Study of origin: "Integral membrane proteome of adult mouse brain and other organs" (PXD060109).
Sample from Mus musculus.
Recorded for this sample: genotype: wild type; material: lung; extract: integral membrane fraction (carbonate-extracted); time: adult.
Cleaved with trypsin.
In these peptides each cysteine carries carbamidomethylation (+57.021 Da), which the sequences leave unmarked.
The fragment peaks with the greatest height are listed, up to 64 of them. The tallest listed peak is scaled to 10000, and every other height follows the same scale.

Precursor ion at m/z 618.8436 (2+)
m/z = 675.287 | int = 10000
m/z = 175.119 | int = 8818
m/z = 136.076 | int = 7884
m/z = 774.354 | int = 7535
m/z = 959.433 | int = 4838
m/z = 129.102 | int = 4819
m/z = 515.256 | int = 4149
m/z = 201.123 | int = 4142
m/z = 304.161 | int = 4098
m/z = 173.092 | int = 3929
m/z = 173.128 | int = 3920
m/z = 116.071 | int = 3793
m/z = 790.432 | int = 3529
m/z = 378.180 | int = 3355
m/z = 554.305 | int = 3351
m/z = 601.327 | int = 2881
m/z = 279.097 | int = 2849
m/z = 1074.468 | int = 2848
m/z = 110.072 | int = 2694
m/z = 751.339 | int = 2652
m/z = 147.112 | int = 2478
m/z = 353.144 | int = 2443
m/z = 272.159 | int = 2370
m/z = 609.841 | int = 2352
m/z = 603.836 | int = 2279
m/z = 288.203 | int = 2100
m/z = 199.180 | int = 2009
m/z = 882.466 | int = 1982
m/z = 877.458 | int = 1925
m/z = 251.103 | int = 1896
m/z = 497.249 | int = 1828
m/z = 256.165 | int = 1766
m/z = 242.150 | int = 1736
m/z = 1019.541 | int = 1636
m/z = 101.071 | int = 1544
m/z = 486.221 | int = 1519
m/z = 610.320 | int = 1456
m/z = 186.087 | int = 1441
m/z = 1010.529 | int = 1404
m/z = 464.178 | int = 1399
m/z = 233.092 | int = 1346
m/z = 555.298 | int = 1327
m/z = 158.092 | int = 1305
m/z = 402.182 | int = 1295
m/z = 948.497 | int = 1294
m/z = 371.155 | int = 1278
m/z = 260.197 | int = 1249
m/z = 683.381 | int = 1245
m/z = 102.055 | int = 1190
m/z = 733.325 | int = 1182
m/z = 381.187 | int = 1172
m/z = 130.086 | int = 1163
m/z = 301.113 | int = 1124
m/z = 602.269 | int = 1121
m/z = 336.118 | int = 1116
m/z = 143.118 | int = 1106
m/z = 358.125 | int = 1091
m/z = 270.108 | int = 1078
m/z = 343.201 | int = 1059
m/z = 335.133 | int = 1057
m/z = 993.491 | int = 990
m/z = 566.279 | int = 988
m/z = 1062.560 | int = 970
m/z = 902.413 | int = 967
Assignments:
175.119,y_1
554.305,y_5
201.123,b_2
272.159,b_3
343.201,b_4
683.381,b_7
1062.560,b_11
158.092,y_1-NH3
790.432,y_7-NH3
877.458,y_8-NH3
948.497,y_9-NH3
1019.541,y_10-NH3
173.128,a_2
609.841,prec-H2O²⁺
610.320,prec-NH3²⁺
256.165,int(LAA)
101.071,Q immonium
Leading candidate: SLAASPRPPQGR
Estimated confidence: high
Elemental formula: C52H89N19O16; Precursor error: -0.7 ppm; Matched intensity: 27%; Cleavages seen: 5 of 11; From protein: Dolichol-phosphate mannosyltransferase subunit 1 (Dpm1, O70152); Position in protein: 9-20; Taxon: Mus musculus; Measured neutral mass: 1235.673 Da; Order taken from the database: S1-L2, S5-R7, P8-G11
Likely interfering peptide: YDGQVCGGPER, 2+, precursor 619.27. Ions: b_2 279.097, y_2 304.161, b_3 336.118, b_4 464.178, y_5 515.256, y_6 675.287, y_7 774.354, y_8 902.413, y_9 959.433, y_10 1074.468